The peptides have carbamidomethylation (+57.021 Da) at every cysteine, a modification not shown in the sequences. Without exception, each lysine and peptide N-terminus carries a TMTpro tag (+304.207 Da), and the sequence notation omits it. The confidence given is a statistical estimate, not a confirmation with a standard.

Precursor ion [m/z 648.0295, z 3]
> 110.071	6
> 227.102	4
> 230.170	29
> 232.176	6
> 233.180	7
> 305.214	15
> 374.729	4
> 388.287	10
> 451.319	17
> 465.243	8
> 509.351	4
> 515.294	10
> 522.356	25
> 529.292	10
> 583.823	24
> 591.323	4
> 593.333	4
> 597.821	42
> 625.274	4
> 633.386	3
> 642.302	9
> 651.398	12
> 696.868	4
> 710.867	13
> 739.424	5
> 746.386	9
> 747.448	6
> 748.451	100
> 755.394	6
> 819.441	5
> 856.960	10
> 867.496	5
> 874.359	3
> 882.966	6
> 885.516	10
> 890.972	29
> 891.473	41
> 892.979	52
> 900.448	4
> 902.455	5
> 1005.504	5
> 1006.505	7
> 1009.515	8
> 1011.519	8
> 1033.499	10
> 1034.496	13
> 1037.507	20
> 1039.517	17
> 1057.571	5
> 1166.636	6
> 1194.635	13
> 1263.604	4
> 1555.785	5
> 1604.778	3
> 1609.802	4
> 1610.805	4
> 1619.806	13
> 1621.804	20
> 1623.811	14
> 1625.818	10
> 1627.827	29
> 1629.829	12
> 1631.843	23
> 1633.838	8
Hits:
- CCKHPEAK	99%
Mods: only the fixed ones | Chemical formula: C65[13C]21H143N17[15N]6O22S2 | Theoretical neutral mass: 1941.0746 Da | Mass error: -4.1 ppm | Bond coverage: 7 of 7 | Source protein: Albumin (ALB, P02768) | Residues: 461-468 | Precursor neutral mass: 1941.067 Da | Order not shown by the fragments: none
Peak assignments: 110.071 [Imm-H], 305.214 [tag ion], 374.729 [y4^2], 451.319 [y1], 465.243 [b1], 522.356 [y2], 529.292 [b3^2], 597.821 [b4^2], 625.274 [b2], 633.386 [y3-H2O], 651.398 [y3], 710.867 [b6^2], 739.424 [y7^2], 746.386 [b7^2], 748.451 [y4], 867.496 [y5-H2O], 885.516 [y5], 1057.571 [b3], 1166.636 [a4], 1194.635 [b4]

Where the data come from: Sample organism: Homo sapiens. The peptides come from proteins digested with trypsin. Tandem mass spectra were obtained on Orbitrap Exploris 480 by means of HCD fragmentation.